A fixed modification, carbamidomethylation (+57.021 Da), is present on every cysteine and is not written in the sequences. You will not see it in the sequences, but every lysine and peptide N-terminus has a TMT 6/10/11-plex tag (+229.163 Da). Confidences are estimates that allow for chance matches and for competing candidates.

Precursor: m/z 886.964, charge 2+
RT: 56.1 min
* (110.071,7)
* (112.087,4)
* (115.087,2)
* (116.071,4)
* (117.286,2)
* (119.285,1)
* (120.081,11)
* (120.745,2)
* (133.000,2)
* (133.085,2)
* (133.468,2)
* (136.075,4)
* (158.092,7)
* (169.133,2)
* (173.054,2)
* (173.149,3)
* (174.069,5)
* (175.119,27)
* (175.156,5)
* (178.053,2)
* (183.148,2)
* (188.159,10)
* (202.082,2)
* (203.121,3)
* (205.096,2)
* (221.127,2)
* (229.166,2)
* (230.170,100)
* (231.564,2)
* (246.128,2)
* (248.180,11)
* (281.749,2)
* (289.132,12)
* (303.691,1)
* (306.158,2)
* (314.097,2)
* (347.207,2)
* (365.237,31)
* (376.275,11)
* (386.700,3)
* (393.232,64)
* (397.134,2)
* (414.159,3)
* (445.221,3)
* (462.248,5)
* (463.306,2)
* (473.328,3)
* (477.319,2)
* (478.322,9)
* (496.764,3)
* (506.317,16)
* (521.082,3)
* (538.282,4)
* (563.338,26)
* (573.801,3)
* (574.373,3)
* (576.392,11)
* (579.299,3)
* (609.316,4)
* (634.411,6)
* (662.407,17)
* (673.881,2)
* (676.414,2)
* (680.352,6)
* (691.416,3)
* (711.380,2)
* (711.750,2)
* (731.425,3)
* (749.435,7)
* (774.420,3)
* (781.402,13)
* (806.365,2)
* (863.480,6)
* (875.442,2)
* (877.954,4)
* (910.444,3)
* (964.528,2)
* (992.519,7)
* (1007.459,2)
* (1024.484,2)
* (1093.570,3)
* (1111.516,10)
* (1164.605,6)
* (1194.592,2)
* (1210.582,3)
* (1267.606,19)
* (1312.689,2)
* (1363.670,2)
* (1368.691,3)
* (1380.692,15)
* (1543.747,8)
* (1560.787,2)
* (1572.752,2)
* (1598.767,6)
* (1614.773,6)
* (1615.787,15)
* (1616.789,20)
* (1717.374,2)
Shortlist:
#1 YIGVSNETAFGVMR	firm, 99%
Molecular formula: C76[13C]4H126N19[15N]O23S
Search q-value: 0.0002
Precursor neutral mass: 1771.913 Da
Residues whose order the peaks leave open: none
Matched peaks:
- imm. R-NH3, 112.087
- imm. F, 120.081
- imm. Y, 136.075
- y1-NH3, 158.092
- y1, 175.119
- internal-SN, 202.082
- internal-FG, 205.096
- tag ion, 230.170
- y2-NH3, 289.132
- y2, 306.158
- a1, 365.237
- b1, 393.232
- y4-NH3, 445.221
- y4, 462.248
- a2, 478.322
- b2, 506.317
- b3, 563.338
- y5, 609.316
- a4, 634.411
- b4, 662.407
- y6, 680.352
- b5-H2O, 731.425
- b5, 749.435
- y7, 781.402
- b6, 863.480
- precursor-H2O++, 877.954
- y8, 910.444
- a7, 964.528
- b7, 992.519
- y9-NH3, 1007.459
- y9, 1024.484
- b8, 1093.570
- y10, 1111.516
- b9, 1164.605
- y11, 1210.582
- y12, 1267.606
- y13-NH3, 1363.670
- b11, 1368.691
- y13, 1380.692

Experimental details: The proteins underwent trypsin digestion.